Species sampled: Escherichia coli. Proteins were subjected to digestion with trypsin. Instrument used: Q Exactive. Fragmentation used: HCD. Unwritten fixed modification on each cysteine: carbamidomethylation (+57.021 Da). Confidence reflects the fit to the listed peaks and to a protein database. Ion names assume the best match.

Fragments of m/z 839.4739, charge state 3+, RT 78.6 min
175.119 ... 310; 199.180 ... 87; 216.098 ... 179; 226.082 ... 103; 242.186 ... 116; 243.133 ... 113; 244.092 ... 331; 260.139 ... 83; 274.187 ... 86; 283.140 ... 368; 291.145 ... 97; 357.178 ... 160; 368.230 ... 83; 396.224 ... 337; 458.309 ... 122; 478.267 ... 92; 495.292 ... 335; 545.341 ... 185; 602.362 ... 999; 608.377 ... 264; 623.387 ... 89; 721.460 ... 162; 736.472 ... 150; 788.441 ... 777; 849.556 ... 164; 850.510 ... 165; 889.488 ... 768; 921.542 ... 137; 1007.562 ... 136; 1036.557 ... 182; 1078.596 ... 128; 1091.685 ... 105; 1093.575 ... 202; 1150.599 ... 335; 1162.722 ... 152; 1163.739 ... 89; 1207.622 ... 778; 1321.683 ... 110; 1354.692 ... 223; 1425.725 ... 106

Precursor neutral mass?
Multiplying (m/z − 1.00728) by 3 gives a neutral mass of 2515.400 Da.

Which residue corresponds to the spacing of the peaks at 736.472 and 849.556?
The gap is 113.084, which matches leucine or isoleucine (L/I), residue mass 113.084.

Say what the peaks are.
* 175.119 = y(1)
* 216.098 = int(GSA)
* 242.186 = b(2)
* 243.133 = int(LE)
* 274.187 = y(2)
* 283.140 = int(PGQ)
* 396.224 = int(PGQL)
* 458.309 = y(4)
* 495.292 = int(PGQLV)
* 545.341 = y(5)
* 602.362 = y(6)
* 608.377 = int(PGQLVL)
* 736.472 = b(7)
* 788.441 = y(7)
* 849.556 = b(8)
* 889.488 = y(8)
* 1036.557 = y(9)
* 1091.685 = b(10)
* 1093.575 = y(10)
* 1150.599 = y(11)
* 1162.722 = b(11)
* 1207.622 = y(12)
* 1354.692 = y(13)
* 1425.725 = y(14)

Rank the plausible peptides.
IKPGQLVLLEAFGGGFTWGSALVR
Conf.: 98%

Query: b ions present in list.
b2, b7, b8, b10 and b11.

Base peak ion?
At m/z 602.362: y(6), corresponding to the last 6 residues (GSALVR), charge 1+.

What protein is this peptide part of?
Beta-ketoacyl-[acyl-carrier-protein] synthase III (fabH, P0A6R2), residues 293 to 316.

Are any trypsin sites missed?
Missed cleavages: none.